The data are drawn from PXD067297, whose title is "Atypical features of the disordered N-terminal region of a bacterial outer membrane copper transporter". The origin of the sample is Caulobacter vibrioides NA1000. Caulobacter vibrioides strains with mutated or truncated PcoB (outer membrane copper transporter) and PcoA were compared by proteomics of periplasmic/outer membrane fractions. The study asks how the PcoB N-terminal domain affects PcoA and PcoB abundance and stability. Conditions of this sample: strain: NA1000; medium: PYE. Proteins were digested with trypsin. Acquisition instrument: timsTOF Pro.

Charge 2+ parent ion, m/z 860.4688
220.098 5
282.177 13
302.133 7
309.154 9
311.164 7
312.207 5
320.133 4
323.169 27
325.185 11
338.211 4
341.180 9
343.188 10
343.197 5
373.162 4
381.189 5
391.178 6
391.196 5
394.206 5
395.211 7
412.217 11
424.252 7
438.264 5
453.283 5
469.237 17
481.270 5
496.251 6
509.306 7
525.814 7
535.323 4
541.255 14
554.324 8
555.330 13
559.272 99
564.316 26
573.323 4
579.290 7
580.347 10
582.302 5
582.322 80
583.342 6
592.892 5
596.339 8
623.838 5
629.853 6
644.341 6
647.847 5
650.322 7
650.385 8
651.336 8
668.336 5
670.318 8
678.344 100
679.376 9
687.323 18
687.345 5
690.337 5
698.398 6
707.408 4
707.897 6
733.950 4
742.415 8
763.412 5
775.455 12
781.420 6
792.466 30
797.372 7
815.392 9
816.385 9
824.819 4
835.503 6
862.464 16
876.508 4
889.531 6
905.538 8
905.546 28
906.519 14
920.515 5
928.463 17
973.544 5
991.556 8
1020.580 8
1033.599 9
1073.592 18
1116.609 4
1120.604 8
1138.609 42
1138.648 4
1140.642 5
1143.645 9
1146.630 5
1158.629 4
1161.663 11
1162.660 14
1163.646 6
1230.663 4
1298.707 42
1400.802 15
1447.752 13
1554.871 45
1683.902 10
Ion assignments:
y(3)-H2O+	302.133
internal PAAT	341.180
y(4)+	391.178
internal PAATA	412.217
b(5)+	424.252
a(6)+	453.283
b(6)+	481.270
y(6)-H2O+	541.255
a(7)+	554.324
y(6)+	559.272
b(7)-H2O+	564.316
internal PLIQQ	580.347
b(7)+	582.322
b(8)+	679.376
y(7)+	687.323
b(9)+	792.466
y(8)-H2O+	797.372
y(8)+	815.392
b(10)+	905.546
y(9)+	928.463
b(11)+	1033.599
y(11)-H2O+	1120.604
y(11)+	1138.609
b(12)-H2O+	1143.645
b(12)+	1161.663
b(12)+ isotope	1162.660
b(15)+	1400.802
y(15)-NH3+	1447.752
b(17)-H2O+	1554.871
Putative IDs:
* AALPAGTPLIQQPAATAE, probability 99%
Chemical formula: C76H126N20O25 | Matched intensity: 47% | Cleavages seen: 10 of 17 | Protein: Glutamate racemase (murI, A0A0H3CCL4) | Residues: 217-234 | Termini: one end was not made by the enzyme | Residues the ladder does not order: A1-A5, P13-A14, T16-E18